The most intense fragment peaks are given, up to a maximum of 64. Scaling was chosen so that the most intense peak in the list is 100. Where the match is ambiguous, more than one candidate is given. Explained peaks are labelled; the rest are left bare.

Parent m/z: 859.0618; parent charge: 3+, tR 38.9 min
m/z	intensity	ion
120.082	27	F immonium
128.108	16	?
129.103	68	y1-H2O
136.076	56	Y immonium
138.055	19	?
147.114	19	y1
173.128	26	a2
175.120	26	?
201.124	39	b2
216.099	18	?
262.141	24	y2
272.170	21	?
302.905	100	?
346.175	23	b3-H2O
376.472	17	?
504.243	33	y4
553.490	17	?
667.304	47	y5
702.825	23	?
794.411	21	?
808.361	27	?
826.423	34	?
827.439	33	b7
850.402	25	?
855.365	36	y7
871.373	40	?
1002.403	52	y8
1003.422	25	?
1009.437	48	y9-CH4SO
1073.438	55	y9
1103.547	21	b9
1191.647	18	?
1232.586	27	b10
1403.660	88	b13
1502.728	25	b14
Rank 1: VTYLVHNFEEGGGVAM(+15.99)GMYNQDK
Est. probability: 75%
Competing matches: VTYLVHNFEEGGGVAMGM(+15.99)YNQDK (25%)
Source protein: Isocitrate dehydrogenase [NADP] cytoplasmic (IDH1, O75874)
Protein's organism: Homo sapiens
Observed mass: 2574.164 Da

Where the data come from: Taxon: Homo sapiens. Digestion protease: trypsin. MS instrument: Orbitrap Fusion Lumos | fragmentation: HCD.